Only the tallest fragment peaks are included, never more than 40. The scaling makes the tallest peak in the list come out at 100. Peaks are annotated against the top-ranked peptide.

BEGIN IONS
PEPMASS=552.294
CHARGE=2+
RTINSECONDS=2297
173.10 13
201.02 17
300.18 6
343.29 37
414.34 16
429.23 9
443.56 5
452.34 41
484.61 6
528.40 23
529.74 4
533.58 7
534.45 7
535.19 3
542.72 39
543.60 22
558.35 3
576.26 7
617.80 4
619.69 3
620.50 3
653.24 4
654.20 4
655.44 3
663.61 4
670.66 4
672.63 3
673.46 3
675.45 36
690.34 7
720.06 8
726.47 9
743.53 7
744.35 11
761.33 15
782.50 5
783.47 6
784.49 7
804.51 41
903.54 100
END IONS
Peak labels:
| m/z | ion |
|---|---|
| 173.10 | a2 |
| 201.02 | b2 |
| 300.18 | b3 |
| 343.29 | y3 |
| 414.34 | y4 |
| 429.23 | b4 |
| 452.34 | y8++ |
| 528.40 | y5 |
| 558.35 | b5-H2O |
| 576.26 | b5 |
| 673.46 | b6-NH3 |
| 675.45 | y6 |
| 690.34 | b6 |
| 743.53 | b7-H2O |
| 744.35 | b7-NH3 |
| 761.33 | b7 |
| 804.51 | y7 |
| 903.54 | y8 |
First choice: TVVEFNAPAR
Probability: 0.99
PTMs: none
Molecular formula: C49H78N14O15
Theoretical neutral mass: 1102.5771 Da
Bonds covered: 6 of 9
Source protein: DUF4747 family protein (PO127_11325, A0AAP3SE77)
Position in protein: 200-209
Organism: Bacteroides thetaiotaomicron
Order taken from the database: T1-V2, P8-R10

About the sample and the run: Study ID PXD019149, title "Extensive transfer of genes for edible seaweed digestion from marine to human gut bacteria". The origin of the sample is Bacteroides thetaiotaomicron. Cells harvested in mid-exponential phase; soluble proteome by sonication, then SDS-PAGE with 10 gel slices and trypsin digestion; nano-UPLC C18 reversed-phase on LTQ-Orbitrap. Experimental condition: strain: 3731. Proteolysis was carried out with trypsin. Note that the data were acquired on LTQ Orbitrap Classic with CID fragmentation. Fragment tolerance: 0.5 m/z.